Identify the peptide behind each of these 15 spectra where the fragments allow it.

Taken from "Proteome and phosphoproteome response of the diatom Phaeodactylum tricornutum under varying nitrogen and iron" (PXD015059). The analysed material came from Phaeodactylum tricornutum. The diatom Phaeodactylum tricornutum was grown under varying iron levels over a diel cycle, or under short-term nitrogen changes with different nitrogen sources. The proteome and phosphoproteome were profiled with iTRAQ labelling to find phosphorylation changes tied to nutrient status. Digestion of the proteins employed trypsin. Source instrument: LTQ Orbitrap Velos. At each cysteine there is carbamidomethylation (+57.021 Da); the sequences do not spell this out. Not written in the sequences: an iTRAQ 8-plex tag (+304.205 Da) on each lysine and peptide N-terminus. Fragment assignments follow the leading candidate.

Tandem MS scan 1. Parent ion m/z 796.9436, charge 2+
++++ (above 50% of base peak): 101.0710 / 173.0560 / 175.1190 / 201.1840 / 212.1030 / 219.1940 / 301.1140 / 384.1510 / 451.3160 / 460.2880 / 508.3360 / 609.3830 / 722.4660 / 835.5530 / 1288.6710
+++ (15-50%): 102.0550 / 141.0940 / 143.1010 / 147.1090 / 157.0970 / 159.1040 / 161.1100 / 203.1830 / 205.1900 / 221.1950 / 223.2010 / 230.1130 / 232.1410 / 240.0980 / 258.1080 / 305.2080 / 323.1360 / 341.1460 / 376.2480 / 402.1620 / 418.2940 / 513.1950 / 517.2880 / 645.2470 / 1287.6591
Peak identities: y1 +R = 175.1190, y4 +VSV = 460.2880, b1 +L = 418.2940, imm Q = 101.0710, imm E = 102.0550
Possible identities:
- LQETEIDVSVR	high, 90%

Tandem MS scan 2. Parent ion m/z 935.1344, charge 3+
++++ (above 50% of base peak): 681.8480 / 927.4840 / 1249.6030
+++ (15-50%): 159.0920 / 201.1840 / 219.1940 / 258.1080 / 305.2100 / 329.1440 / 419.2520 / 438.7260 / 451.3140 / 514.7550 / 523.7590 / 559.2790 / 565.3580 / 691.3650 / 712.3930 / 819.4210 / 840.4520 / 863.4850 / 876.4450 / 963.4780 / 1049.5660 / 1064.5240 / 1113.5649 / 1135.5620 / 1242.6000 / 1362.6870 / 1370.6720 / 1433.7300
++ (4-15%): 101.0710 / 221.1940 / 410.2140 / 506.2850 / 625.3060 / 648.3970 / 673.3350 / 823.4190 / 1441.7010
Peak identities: y1 +K = 451.3140, y2 +N = 565.3580, y3 +M[+15.9949] = 712.3930, y4 +Q = 840.4520, y5 +S = 927.4840, y6 +W = 1113.5649, y7 +E = 1242.6000, y8 +Q = 1370.6720, y9 +A = 1441.7010, b1 +N = 419.2520, b2 +S = 506.2850, b4 +GQ = 691.3650, b5 +Q = 819.4210, b6 +G = 876.4450, b7 +S = 963.4780, b8 +T = 1064.5240, b9 +A = 1135.5620, b10 +N = 1249.6030, b11 +L = 1362.6870, b12 +A = 1433.7300, y3-CH4SO = 648.3970, y4-NH3 = 823.4190, y5-CH4SO = 863.4850, y6-CH4SO = 1049.5660, internal QE = 258.1080, internal AQE = 329.1440, imm Q = 101.0710, imm W = 159.0920, tag ion = 305.2100
Possible identities:
- NSGQQGSTANLAQEWSQM[+15.9949]NK	very high, 99%

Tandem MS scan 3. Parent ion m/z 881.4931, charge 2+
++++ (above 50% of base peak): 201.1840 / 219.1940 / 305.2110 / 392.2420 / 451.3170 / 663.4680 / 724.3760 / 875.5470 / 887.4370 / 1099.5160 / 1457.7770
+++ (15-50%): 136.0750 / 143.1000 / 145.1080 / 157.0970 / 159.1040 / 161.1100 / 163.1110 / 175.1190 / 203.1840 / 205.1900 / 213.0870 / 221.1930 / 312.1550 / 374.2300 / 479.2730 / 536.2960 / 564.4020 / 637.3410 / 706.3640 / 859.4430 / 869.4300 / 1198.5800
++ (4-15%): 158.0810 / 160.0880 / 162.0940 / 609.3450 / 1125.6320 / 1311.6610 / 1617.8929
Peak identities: y1 +K = 451.3170, y2 +L = 564.4020, y3 +V = 663.4680, y5 +PD = 875.5470, y7 +SY = 1125.6320, b1 +S = 392.2420, b2 +S = 479.2730, b3 +G = 536.2960, b4 +T = 637.3410, b5 +S = 724.3760, b6 +Y = 887.4370, b8 +PD = 1099.5160, b9 +V = 1198.5800, b10 +L = 1311.6610, b5-H2O = 706.3640, b6-H2O = 869.4300, a4 = 609.3450, a6 = 859.4430, internal PD = 213.0870, internal PDV = 312.1550, imm Y = 136.0750, tag ion = 305.2110
Possible identities:
- SSGTSYPDVLK	very high, 99%

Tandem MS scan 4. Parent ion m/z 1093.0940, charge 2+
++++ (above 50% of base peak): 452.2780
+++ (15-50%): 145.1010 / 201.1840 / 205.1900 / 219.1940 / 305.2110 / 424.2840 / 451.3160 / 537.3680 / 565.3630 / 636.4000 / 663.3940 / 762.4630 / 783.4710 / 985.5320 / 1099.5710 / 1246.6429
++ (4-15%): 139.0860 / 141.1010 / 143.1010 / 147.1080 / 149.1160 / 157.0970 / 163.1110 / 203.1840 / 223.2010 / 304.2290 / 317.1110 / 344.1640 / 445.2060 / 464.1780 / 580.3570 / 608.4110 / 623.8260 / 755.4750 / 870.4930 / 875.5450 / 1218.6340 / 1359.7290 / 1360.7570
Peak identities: y1 +K = 451.3160, y2 +E = 580.3570, b1 +F = 452.2780, b2 +L = 565.3630, b3 +A = 636.4000, b4 +F = 783.4710, b5 +S = 870.4930, b6 +D = 985.5320, b7 +N = 1099.5710, b8 +F = 1246.6429, b9 +L = 1359.7290, y3-CH4SO = 663.3940, y4-CH4SO = 762.4630, y5-CH4SO = 875.5450, a1 = 424.2840, a2 = 537.3680, a3 = 608.4110, a4 = 755.4750, a8 = 1218.6340, internal FSDN = 464.1780, tag ion = 305.2110
Possible identities:
- FLAFSDNFLVM[+15.9949]EK	very high, 99%

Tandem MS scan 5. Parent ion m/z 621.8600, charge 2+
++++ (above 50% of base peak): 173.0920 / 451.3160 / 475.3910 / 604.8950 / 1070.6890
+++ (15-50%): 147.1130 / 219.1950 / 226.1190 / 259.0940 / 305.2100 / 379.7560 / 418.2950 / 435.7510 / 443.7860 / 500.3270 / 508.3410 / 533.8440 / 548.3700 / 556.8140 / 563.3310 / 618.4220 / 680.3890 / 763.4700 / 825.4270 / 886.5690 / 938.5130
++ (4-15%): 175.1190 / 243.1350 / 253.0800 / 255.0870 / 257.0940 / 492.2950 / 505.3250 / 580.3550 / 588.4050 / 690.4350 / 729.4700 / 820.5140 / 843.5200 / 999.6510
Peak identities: y1 +R = 175.1190, y5 = 563.3310, y7 +FD = 825.4270, b1 +L = 418.2950, b3 +FD = 680.3890, tag ion = 305.2100
Possible identities:
- LFDFGLAR	low, 40%
- IFDFGLAR	low, 40%
Leucine and isoleucine cannot be told apart here.

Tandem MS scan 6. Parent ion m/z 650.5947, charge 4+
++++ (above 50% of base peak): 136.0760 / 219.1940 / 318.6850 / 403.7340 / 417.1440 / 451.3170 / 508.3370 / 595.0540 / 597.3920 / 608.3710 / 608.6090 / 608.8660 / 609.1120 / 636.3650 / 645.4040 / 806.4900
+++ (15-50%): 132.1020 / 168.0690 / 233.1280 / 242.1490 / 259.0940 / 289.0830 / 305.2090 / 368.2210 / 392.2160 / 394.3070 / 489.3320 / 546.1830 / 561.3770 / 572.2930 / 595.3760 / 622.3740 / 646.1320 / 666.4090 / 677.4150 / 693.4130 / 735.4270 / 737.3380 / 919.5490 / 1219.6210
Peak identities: y1 +L = 132.1020, y3 +PY = 392.2160, y12 = 1219.6210, b2 +LA = 489.3320, b3 +M[+15.9949] = 636.3650, b4 +V = 735.4270, b5 +A = 806.4900, b6 +I = 919.5490, a3 = 608.3710, internal AIG = 242.1490, imm Y = 136.0760, tag ion = 305.2090
Possible identities:
- LAM[+15.9949]VAIGGM[+15.9949]VTGSAITGHGFPYL	high, 90%

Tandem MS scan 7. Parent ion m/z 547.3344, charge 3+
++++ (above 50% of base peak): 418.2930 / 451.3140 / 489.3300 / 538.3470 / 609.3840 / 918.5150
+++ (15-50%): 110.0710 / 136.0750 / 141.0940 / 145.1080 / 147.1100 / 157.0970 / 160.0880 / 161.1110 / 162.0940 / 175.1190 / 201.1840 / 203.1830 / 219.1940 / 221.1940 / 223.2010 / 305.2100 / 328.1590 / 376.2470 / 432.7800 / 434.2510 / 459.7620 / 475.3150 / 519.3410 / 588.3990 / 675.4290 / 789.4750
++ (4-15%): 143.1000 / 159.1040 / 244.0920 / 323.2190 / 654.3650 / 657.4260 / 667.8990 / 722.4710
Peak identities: y1 +K = 451.3140, y2 +S = 538.3470, y3 +A = 609.3840, y4 +I = 722.4710, b1 +A = 376.2470, b2 +I = 489.3300, b3 +V = 588.3990, b4 +S = 675.4290, b5 +N = 789.4750, b6 +E = 918.5150, b4-H2O = 657.4260, internal NE = 244.0920, tag ion = 305.2100
Possible identities:
- AIVSNEIASK	very high, 99%

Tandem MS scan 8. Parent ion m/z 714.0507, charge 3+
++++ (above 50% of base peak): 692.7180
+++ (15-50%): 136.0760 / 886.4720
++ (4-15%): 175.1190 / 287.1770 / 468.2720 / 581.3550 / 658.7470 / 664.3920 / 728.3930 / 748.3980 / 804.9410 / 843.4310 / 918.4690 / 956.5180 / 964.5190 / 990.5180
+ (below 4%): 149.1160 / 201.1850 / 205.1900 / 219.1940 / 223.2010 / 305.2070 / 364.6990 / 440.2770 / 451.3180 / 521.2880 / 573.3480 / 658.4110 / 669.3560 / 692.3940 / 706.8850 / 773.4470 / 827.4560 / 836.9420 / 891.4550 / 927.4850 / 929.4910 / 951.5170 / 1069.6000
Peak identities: y1 +R = 175.1190, y4 +RLE = 573.3480, y4(2+) = 287.1770, y11(2+) = 706.8850, y13(2+) +LM[+15.9949] = 836.9420, b1 +Y = 468.2720, b2 +L = 581.3550, b3 +M[+15.9949] = 728.3930, b4 +Y = 891.4550, y7-NH3 = 843.4310, y8-NH3 = 956.5180, y9-NH3 = 1069.6000, y13-CH4SO(2+) = 804.9410, b4-CH4SO = 827.4560, b5-CH4SO = 990.5180, a1 = 440.2770, prec-CH4SO(3+) = 692.7180, imm Y = 136.0760
Possible identities:
- YLM[+15.9949]YYILTADRLER	high, 90%

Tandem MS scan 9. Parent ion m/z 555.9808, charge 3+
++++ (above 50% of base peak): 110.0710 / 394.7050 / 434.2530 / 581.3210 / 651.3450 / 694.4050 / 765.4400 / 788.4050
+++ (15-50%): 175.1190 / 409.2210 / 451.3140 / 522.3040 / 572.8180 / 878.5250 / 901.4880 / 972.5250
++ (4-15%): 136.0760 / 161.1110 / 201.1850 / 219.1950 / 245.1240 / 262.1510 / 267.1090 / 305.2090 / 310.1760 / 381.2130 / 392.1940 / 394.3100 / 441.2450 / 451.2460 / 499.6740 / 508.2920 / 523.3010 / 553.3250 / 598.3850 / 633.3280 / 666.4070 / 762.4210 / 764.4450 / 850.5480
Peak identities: y1 +R = 175.1190, y2 +S = 262.1510, y3 +F = 409.2210, y4 +L = 522.3040, y5 +E = 651.3450, y6 +H = 788.4050, y6(2+) = 394.7050, y7 +L = 901.4880, y7(2+) = 451.2460, y8 +A = 972.5250, b1 +E = 434.2530, b2 +F = 581.3210, b3 +I = 694.4050, b4 +A = 765.4400, b5 +L = 878.5250, b6(2+) +H = 508.2920, b7(2+) +E = 572.8180, y2-NH3 = 245.1240, y3-NH3 = 392.1940, y5-H2O = 633.3280, a2 = 553.3250, a3 = 666.4070, internal HE = 267.1090, imm H = 110.0710
Possible identities:
- EFIALHELFSR	very high, 99%

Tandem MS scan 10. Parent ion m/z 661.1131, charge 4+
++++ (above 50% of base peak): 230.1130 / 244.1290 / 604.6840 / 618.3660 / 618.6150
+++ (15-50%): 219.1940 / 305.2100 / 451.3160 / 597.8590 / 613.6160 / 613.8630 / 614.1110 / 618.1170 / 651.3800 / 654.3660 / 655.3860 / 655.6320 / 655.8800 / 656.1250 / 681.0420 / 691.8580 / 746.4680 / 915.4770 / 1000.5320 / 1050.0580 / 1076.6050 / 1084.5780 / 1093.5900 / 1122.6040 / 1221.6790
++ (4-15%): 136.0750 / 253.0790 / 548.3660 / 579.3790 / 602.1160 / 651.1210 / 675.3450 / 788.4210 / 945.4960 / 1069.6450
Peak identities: y2 +PN = 230.1130, b8 = 1076.6050, b14(2+) = 915.4770, b16(2+) +LG = 1000.5320, b17(2+) +V = 1050.0580, b18(2+) +S = 1093.5900, b18-H2O(2+) = 1084.5780, internal GVS = 244.1290, tag ion = 305.2100
Possible identities:
- AAQM[+15.9949]GILALM[+15.9949]VHEQLGVSLIPN	high, 90%

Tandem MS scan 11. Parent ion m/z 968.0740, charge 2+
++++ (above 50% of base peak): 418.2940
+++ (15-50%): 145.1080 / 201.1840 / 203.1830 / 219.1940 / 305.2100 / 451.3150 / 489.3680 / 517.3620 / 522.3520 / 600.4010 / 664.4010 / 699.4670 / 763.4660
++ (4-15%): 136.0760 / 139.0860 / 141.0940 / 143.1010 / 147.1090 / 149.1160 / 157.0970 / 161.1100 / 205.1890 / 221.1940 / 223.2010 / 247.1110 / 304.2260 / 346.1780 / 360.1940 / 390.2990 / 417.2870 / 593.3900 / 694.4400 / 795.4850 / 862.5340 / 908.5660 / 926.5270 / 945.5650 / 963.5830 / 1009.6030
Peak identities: y1 +K = 451.3150, y2 +A = 522.3520, y3 +A = 593.3900, y4 +T = 694.4400, y5 +T = 795.4850, y6 +L = 908.5660, y7 +T = 1009.6030, b1 +L = 418.2940, b2 +V = 517.3620, b3 +M[+15.9949] = 664.4010, b4 +V = 763.4660, b5 +Y = 926.5270, b3-CH4SO = 600.4010, b4-CH4SO = 699.4670, b5-CH4SO = 862.5340, a1 = 390.2990, a2 = 489.3680, internal VM[+15.9949] = 247.1110, internal VM[+15.9949]V = 346.1780, imm Y = 136.0760, tag ion = 305.2100
Possible identities:
- LVM[+15.9949]VYTLTTAAK	very high, 99%

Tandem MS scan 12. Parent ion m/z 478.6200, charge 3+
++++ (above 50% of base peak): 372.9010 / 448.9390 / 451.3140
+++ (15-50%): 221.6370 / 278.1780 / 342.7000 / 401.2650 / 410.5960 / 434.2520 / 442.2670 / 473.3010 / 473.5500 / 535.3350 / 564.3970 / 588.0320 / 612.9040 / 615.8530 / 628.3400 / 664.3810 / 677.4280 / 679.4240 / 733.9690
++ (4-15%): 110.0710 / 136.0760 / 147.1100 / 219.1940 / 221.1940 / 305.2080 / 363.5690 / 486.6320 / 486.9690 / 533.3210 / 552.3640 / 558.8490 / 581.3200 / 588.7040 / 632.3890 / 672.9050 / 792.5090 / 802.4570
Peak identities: y1 +K = 451.3140, y2 +T = 552.3640, y4 +SY = 802.4570, b2 +DL = 533.3210, b3 +V = 632.3890, y2-NH3 = 535.3350, imm Y = 136.0760
Possible identities:
- DLVSYTK	high, 90%

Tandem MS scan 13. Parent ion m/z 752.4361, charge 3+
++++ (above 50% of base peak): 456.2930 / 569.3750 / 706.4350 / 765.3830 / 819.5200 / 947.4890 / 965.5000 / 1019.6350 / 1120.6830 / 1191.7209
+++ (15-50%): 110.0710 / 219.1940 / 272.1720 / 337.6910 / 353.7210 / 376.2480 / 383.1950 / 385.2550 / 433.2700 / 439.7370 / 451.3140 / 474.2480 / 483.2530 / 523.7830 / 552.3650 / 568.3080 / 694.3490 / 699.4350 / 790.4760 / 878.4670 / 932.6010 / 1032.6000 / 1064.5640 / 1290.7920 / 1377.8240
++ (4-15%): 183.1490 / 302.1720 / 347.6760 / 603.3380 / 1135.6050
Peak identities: y2 +PR = 272.1720, y3 +I = 385.2550, y4 +A = 456.2930, y5 +L = 569.3750, y6 +H = 706.4350, y6(2+) = 353.7210, y7 +L = 819.5200, y8 +L = 932.6010, y9 +S = 1019.6350, y10 +T = 1120.6830, y11 +A = 1191.7209, y12 +V = 1290.7920, y13 +S = 1377.8240, b1 +A = 376.2480, b4 +TGC = 694.3490, b5 +A = 765.3830, b6 +L = 878.4670, b7 +S = 965.5000, b8 +V = 1064.5640, b9 +A = 1135.6050, b7-H2O = 947.4890, internal TSL = 302.1720, imm H = 110.0710
Possible identities:
- ATGCALSVATSLLHLAIPR	very high, 99%

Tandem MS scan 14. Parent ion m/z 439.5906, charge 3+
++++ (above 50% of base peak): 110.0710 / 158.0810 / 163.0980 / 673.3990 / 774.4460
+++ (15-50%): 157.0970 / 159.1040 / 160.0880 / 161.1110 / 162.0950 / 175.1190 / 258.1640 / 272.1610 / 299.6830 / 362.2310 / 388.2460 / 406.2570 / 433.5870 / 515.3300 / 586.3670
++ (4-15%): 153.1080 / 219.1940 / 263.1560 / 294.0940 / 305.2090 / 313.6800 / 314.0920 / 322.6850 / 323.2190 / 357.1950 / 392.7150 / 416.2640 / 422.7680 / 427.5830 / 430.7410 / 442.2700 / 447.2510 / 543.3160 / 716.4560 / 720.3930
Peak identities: y1 +R = 175.1190, y3 +QI = 416.2640, y4 +V = 515.3300, y4(2+) = 258.1640, y5 +A = 586.3670, y6 +S = 673.3990, y7 +T = 774.4460, b1 +T = 406.2570, b2 +H = 543.3160, b2(2+) = 272.1610, b3(2+) +T = 322.6850, y8-H2O(2+) = 447.2510, b2-H2O(2+) = 263.1560, b3-H2O(2+) = 313.6800, b4-H2O(2+) = 357.1950, b5-H2O(2+) = 392.7150, prec-H2O(3+) = 433.5870, imm H = 110.0710
Possible identities:
- THTSAVQIR	very high, 99%

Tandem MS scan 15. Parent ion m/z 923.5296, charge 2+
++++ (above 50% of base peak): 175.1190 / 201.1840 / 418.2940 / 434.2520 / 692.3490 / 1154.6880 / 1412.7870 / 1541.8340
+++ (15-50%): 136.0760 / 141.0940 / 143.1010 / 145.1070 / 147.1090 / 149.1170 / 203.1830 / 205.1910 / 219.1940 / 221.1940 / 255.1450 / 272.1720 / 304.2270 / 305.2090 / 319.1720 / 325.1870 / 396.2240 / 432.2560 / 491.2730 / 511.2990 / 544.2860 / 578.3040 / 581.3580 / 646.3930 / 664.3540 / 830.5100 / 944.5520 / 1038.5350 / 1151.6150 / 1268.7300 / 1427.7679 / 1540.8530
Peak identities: y1 +R = 175.1190, y3 +SG = 319.1720, y4 +I = 432.2560, y6 +TI = 646.3930, y8 +AL = 830.5100, y9 +N = 944.5520, y11 +PL = 1154.6880, y12 +N = 1268.7300, y14 +GS = 1412.7870, b1 +E = 434.2520, b2 +G = 491.2730, b3 +S = 578.3040, b4 +N = 692.3490, a4 = 664.3540, internal NPL = 325.1870, internal PLNA = 396.2240
Possible identities:
- EGSNPLNALTIISGR	high, 90%